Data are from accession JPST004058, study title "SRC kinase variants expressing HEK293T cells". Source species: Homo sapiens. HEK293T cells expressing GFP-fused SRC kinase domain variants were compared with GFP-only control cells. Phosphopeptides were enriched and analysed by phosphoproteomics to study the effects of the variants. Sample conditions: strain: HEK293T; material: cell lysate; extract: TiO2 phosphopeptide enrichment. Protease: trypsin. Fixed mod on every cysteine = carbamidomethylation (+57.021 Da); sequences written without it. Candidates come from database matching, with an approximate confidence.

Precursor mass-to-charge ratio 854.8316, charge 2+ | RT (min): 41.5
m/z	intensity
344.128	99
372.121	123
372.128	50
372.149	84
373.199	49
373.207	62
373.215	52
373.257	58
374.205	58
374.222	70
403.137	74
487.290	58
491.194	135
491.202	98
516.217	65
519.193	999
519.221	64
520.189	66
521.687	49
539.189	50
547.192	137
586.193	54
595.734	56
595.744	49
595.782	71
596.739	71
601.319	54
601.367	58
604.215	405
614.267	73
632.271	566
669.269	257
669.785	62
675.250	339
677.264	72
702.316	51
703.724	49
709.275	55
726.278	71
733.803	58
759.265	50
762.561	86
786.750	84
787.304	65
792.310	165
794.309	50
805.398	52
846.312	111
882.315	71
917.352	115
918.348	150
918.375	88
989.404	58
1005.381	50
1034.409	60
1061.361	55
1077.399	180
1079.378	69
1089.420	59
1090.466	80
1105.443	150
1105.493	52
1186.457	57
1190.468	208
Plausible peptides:
1. (pyro)-QMEFLCNQAGY(ph)ER - near certain
Molecular formula: C69H102N19O26PS2 | Calculated monoisotopic mass: 1707.6422 Da | Precursor error: +3.7 ppm | Cleavages seen: 8 of 12 | Protein: NGFI-A-binding protein 1 (NAB1, Q13506) | Protein positions: 374-386 | Neutral mass: 1707.649 Da | Order taken from the database: Q1-M2, N7-Q8, Y11-R13
Fragment ions: 519.193 b4, 632.271 b5, 604.215 y4, 675.250 y5, 669.269 y10^2, 1190.468 y9, 1077.399 y8, 792.310 b6, 1105.443 b9, 547.192 y3, 491.194 a4, 372.121 b3, 917.352 y7, 846.312 precursor-NH3^2, 344.128 a3, 403.137 int(CNQ), 614.267 b5-H2O, 1034.409 b8, 733.803 y11^2, 595.734 y9^2, 586.193 y4-H2O, 539.189 y8^2